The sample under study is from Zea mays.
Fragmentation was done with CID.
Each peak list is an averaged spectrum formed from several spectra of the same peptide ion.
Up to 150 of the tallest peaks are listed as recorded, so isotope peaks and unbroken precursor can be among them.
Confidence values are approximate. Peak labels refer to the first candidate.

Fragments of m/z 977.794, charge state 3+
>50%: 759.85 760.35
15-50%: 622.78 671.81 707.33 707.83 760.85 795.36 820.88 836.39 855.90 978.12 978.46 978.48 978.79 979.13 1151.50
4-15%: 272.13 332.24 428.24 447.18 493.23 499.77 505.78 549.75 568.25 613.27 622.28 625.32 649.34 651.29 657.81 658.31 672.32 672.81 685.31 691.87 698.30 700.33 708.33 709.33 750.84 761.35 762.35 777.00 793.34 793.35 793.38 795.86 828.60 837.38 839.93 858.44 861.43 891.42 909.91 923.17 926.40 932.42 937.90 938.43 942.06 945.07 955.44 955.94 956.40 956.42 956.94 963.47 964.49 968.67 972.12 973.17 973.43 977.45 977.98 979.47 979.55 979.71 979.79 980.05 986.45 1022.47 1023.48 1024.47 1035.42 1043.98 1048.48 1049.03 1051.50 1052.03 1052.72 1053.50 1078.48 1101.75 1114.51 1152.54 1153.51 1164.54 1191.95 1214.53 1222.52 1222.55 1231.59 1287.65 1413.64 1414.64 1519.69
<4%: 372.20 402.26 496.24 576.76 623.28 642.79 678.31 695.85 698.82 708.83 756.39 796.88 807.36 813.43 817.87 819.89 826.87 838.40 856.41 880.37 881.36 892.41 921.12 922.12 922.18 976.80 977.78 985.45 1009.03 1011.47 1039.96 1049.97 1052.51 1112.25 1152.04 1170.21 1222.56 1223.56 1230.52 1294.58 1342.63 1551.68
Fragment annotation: 402.26 y4; 836.39 y8; 1022.47 y9 +W; 1151.50 y10 +E; 1222.56 y11 +A; 759.85 y14++ +PQA; 795.36 y15++ +A; 1152.04 y21++; 985.45 b9; 493.23 b9++; 1114.51 b10 +E; 622.28 b11++ +E; 1342.63 b12 +V; 671.81 b12++; 1413.64 b13 +A; 707.33 b13++; 819.89 b15++ +PQ; 955.44 b18++ +AAE; 1048.48 b19++ +W; 750.84 y14-H2O++; 838.40 b8-H2O; 613.27 b11-H2O++; 698.30 b13-H2O++; 698.82 b13-NH3++; 1039.96 b19-NH3++; 972.12 parent-NH3+++; 977.78 parent+++; 622.78 b11++ iso1; 623.28 b11++ iso2; 672.32 b12++ iso1; 672.81 b12++ iso2; 707.83 b13++ iso1; 708.33 b13++ iso2; 708.83 b13++ iso3; 760.35 y14++ iso1; 760.85 y14++ iso2; 761.35 y14++ iso3; 795.86 y15++ iso1; 955.94 b18++ iso1; 1152.54 y21++ iso1; 1223.56 y11 iso1; 1414.64 b13 iso1
Suggested sequence: KPC[Carbamidomethyl]VGSINEEEVAPQAAEWGMMDALAK - probable
Theoretical neutral mass: 2930.3613 Da | Share of listed intensity explained: 43% | Residues whose order the peaks leave open: K1-S6, I7-E9, P14-Q15, G20-D23, A24-K27